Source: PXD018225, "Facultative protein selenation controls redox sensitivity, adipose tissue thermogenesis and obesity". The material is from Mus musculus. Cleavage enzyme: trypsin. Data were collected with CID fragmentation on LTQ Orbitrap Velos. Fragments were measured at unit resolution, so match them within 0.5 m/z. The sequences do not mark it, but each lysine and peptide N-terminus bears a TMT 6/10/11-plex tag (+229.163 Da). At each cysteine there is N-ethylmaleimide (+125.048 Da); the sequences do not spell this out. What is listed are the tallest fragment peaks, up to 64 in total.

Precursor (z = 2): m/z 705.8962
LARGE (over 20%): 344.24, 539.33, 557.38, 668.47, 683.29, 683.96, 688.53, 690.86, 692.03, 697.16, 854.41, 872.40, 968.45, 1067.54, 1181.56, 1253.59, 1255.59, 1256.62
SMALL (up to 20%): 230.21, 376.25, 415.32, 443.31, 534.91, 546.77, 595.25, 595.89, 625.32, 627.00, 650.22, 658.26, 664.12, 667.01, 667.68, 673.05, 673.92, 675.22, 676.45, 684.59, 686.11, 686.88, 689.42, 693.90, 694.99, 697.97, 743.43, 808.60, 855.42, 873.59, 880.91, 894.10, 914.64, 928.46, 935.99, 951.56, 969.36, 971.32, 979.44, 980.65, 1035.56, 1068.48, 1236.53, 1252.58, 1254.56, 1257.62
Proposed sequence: NVNWEYK
Conf.: 99%
Next best: n/a
PTMs: only the fixed ones; Elemental formula: C60[13C]8H101N13[15N]2O17; Bonds covered: 6 of 6; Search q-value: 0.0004; Source protein: Peptidylprolyl isomerase domain and WD repeat-containing protein 1 (Ppwd1, Q8CEC6)
Labelled peaks: 344.24 [b1+]; 376.25 [y1+]; 415.32 [a2+]; 443.31 [b2+]; 539.33 [y2+]; 557.38 [b3+]; 668.47 [y3+]; 697.16 [p-H2O++]; 743.43 [b4+]; 854.41 [y4+]; 872.40 [b5+]; 873.59 [b5+ isotope]; 968.45 [y5+]; 969.36 [y5+ isotope]; 1035.56 [b6+]; 1067.54 [y6+]; 1068.48 [y6+ isotope]